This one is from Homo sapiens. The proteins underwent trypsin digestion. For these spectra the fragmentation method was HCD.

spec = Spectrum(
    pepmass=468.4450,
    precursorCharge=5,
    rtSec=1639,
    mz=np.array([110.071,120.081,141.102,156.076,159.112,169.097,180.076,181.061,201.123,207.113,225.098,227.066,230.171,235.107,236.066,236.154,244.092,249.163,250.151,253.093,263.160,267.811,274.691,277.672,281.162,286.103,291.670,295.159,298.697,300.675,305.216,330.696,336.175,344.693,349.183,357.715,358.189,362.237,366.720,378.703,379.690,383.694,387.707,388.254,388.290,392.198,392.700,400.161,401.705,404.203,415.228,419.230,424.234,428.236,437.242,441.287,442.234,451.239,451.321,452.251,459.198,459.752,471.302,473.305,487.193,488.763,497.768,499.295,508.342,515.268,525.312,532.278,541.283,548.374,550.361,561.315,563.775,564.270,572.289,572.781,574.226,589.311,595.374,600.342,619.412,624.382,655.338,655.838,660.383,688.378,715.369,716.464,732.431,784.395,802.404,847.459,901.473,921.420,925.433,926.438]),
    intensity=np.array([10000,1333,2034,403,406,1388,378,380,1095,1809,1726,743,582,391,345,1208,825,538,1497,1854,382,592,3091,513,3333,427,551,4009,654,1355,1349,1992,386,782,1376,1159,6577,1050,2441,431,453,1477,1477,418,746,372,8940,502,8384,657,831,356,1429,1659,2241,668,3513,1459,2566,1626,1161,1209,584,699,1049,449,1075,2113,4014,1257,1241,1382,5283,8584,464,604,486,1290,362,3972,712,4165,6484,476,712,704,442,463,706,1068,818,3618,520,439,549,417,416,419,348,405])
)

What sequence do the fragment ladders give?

Precursor m/z 468.4450 at 5+ works out to 2337.189 Da neutral mass.

y series from the C-terminal end, starting value H2O + H+ (19.018):
y1 451.321: +432.303 = K(+304.21)
y2 508.342: +57.021 = G
y3 595.374: +87.032 = S
y4 732.431: +137.057 = H
y5 847.459: +115.028 = D
Last y ion to MH+: 1490.74 = an unresolved gap

The b-ion series, read from the N-terminus, with a start of 1.007 (one proton):
b1 362.237: +361.230 = G with the terminal +304.21
b2 499.295: +137.058 = H
b3 600.342: +101.047 = T
b4 715.369: +115.027 = D
b5 802.404: +87.035 = S
b6 901.473: +99.069 = V

Between the cleavages of b 901.473 and y 847.459, by the precursor mass: 590.27 = an unresolved gap

Result: [+304.2071]-GHTDSV[gap 590.27]DHSGK[+304.2071], incomplete where a mass is shown.

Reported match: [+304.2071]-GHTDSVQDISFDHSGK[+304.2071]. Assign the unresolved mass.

QDISF accounts for the 590.27 gap (calc. 590.270).
The whole peptide comes to 2337.185 Da, against 2337.189 measured.

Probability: 0.99
Ion assignments: 110.07 -> immonium H | 120.08 -> immonium F | 201.12 -> internal IS | 207.11 -> internal SF-CO | 225.10 -> internal HS | 235.11 -> internal SF | 244.09 -> internal QD | 250.15 -> b2++ | 253.09 -> internal DH | 291.67 -> b3-H2O++ | 300.68 -> b3++ | 305.22 -> intact tag | 349.18 -> b4-H2O++ | 357.72 -> y4-H2O++ | 358.19 -> b4++ | 362.24 -> b1 | 366.72 -> y4++ | 392.70 -> b5-H2O++ | 400.16 -> internal FDH | 401.71 -> b5++ | 415.23 -> y5-H2O++ | 424.23 -> y5++ | 442.23 -> b6-H2O++ | 451.24 -> b6++ | 451.32 -> y1 | 471.30 -> a2 | 487.19 -> internal SFDH | 488.76 -> y6-H2O++ | 497.77 -> y6++ | 499.30 -> b2 | 508.34 -> y2 | 515.27 -> b7++ | 532.28 -> y7-H2O++ | 541.28 -> y7++ | 563.78 -> b8-H2O++ | 564.27 -> b8-NH3++ | 572.78 -> b8++ | 589.31 -> y8-NH3++ | 595.37 -> y3 | 600.34 -> b3 | 655.34 -> y9++ | 655.84 -> y9++ isotope | 715.37 -> b4 | 732.43 -> y4 | 784.40 -> b5-H2O | 802.40 -> b5 | 847.46 -> y5 | 901.47 -> b6